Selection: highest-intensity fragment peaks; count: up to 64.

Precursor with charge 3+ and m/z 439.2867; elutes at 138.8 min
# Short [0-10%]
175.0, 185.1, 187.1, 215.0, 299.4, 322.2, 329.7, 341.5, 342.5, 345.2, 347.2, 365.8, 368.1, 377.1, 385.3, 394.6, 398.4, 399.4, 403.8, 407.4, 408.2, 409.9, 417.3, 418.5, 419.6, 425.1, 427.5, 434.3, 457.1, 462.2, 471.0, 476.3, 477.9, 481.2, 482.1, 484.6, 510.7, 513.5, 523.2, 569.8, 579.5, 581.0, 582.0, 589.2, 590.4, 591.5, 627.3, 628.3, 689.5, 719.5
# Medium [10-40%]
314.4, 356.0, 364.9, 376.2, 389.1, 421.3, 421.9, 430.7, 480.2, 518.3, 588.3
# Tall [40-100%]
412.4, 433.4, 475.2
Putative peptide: (tmt)-LHFTLVK(tmt) (confidence 0.90)
Chemical formula: C58[13C]8H108N12[15N]2O13; Monoisotopic mass: 1314.8429 Da; Precursor error: -3.5 ppm; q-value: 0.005; Observed mass: 1314.838 Da; Peptide ends: one end was not made by the enzyme; Residues the ladder does not order: L1-H2
Ion assignments: b3^2 314.4, y4^2 345.2, b4^2 364.9, y1 376.2, y1 isotope 377.1, b5-H2O^2 412.4, b5^2 421.3, precursor-H2O^3 433.4, b6^2 471.0, y2 475.2, y2 isotope 476.3, b2 480.2, b2 isotope 481.2, y3 588.3, y3 isotope 589.2, b3 627.3, b3 isotope 628.3

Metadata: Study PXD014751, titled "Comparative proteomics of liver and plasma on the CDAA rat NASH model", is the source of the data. The sample originates from Rattus norvegicus. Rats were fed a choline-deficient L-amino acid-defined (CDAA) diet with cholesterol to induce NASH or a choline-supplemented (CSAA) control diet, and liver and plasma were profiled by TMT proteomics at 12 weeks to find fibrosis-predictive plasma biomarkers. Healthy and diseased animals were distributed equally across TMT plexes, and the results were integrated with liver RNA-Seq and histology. Proteins were cut into peptides with trypsin. Instrument and fragmentation method: Orbitrap Fusion Lumos, CID. Fragment m/z values are accurate only to about 0.5.